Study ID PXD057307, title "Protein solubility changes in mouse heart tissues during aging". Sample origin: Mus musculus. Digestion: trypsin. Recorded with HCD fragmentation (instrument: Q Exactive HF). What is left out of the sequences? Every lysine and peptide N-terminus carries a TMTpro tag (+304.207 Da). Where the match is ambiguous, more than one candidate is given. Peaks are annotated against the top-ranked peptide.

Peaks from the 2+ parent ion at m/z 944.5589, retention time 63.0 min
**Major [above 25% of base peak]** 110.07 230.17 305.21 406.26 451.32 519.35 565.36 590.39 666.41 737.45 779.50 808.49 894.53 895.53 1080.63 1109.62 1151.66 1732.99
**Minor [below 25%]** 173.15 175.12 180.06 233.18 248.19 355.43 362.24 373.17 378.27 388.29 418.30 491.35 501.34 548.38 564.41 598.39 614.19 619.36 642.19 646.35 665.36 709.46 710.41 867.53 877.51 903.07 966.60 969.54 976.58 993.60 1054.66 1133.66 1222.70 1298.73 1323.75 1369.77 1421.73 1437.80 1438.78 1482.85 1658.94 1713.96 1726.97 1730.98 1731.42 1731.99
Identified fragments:
451.32 y1 +K
565.36 y2 +N
666.41 y3 +T
779.50 y4 +L
894.53 y5 +D
993.60 y6 +V
1080.63 y7 +S
1151.66 y8 +A
1298.73 y9 +F
1369.77 y10 +A
1482.85 y11 +L
406.26 b1 +T
519.35 b2 +L
590.39 b3 +A
737.45 b4 +F
808.49 b5 +A
895.53 b6 +S
1109.62 b8 +VD
1222.70 b9 +L
1323.75 b10 +T
1437.80 b11 +N
1133.66 y8-H2O
501.34 b2-H2O
877.51 b6-H2O
976.58 b7-H2O
378.27 a1
491.35 a2
709.46 a4
867.53 a6
373.17 internal-ASVD
305.21 tag ion
Candidate peptides:
- TLAFASVDLTNK: 99%
Chemical formula: C73[13C]14H144N16[15N]4O25
Precursor error: +3.7 ppm
Cleavages seen: 11 of 11
Protein: Acyl-coenzyme A thioesterase 13 (Acot13, Q9CQR4)
Protein positions: 112-123
Observed mass: 1887.103 Da
Residues whose order the peaks leave open: none